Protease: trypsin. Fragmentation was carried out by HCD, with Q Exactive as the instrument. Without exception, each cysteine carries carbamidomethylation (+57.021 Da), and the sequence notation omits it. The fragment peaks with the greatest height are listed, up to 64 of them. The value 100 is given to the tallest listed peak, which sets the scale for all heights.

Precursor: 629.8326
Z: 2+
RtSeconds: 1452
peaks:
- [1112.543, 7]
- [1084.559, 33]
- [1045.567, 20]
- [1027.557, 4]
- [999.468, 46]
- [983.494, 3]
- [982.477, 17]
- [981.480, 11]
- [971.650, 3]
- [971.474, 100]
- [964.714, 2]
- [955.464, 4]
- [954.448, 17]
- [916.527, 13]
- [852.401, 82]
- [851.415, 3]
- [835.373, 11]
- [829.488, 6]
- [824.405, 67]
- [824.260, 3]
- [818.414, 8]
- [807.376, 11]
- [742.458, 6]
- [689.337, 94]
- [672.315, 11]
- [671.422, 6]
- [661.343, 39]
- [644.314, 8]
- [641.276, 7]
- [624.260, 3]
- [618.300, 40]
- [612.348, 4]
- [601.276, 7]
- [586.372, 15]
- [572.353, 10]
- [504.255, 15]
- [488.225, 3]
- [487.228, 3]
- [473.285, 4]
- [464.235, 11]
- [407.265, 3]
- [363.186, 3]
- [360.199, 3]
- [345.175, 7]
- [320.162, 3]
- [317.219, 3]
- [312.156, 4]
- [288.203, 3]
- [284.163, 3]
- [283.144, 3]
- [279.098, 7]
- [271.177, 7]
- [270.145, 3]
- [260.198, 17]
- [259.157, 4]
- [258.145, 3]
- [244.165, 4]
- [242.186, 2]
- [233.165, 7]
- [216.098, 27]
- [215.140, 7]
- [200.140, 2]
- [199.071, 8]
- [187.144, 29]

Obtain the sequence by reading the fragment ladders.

The precursor, m/z 629.8326 with charge state 2+, has neutral mass 1257.651 Da.

In the b series, reading runs from the N-terminus and begins at a proton (1.007):
b 504.255: +503.248 = a stretch of undetermined residues
b 618.300: +114.045 = N
b 689.337: +71.037 = A
b 852.401: +163.064 = Y
b 999.468: +147.067 = F
b 1112.543: +113.075 = L/I
Final b -> MH+ less water: 128.10 = K

Reading, N- to C-terminus: [503.248 Da]NAYFLK (unresolved stretches are given as masses). I and L are not distinguished.

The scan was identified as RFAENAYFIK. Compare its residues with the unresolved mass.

503.248 Da is RFAE, whose residues add up to 503.249.
Total: 1257.651 Da calculated, 1257.651 Da from the precursor.

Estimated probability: 0.99
Marked peaks: y2 = 260.198; y3 = 407.265; b4 = 504.255; b5 = 618.300; b6 = 689.337; b6^2 = 345.175; b7 = 852.401; b8 = 999.468; b9 = 1112.543; y2-18 = 242.186; b4-17 = 487.228; b5-17 = 601.276; b6-17 = 672.315; b7-17 = 835.373; a6 = 661.343; a7 = 824.405; a8 = 971.474; a9 = 1084.559